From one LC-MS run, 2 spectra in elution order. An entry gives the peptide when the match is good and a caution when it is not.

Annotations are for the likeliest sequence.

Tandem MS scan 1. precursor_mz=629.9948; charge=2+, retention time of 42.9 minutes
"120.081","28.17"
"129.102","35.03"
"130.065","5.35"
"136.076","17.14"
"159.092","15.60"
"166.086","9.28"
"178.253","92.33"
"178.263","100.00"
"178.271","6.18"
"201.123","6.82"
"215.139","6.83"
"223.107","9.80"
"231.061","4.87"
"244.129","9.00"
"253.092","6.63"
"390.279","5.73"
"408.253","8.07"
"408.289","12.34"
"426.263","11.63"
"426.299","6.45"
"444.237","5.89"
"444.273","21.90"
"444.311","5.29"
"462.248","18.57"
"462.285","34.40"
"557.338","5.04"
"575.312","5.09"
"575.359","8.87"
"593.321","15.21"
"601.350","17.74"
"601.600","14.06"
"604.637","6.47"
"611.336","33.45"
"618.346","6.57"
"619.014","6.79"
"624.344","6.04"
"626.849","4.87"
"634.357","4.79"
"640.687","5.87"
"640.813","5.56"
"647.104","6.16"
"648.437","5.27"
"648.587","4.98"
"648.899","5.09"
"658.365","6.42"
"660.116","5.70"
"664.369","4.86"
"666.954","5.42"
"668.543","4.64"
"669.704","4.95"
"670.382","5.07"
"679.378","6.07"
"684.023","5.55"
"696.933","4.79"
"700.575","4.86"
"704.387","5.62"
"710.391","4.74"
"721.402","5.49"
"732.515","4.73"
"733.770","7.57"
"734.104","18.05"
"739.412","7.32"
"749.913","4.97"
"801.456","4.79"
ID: unknown

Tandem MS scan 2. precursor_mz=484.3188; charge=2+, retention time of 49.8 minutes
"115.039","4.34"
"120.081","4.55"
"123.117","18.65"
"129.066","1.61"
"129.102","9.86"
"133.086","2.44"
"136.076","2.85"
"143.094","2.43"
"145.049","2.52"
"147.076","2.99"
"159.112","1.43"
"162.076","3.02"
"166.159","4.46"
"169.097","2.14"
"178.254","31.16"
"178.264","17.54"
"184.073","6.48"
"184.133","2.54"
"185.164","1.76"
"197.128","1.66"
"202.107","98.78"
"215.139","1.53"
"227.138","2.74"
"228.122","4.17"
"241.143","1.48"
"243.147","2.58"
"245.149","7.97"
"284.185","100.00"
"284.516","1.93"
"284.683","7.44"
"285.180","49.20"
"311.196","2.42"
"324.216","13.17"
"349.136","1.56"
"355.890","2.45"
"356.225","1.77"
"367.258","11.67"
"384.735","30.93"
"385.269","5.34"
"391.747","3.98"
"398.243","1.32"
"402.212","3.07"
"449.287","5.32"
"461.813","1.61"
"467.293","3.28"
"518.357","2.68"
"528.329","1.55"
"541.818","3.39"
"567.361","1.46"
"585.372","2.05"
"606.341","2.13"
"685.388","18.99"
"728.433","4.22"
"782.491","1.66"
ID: no peptide assigned

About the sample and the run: Source organism: Homo sapiens. Recorded for this sample: material: brain tumor tissue; clinical group: medulloblastoma; extract: HLA class II immunoprecipitation (Tü39 and L243). Protease treatment was omitted before the peptides were measured. Instrument and fragmentation method: Orbitrap Fusion Lumos, HCD.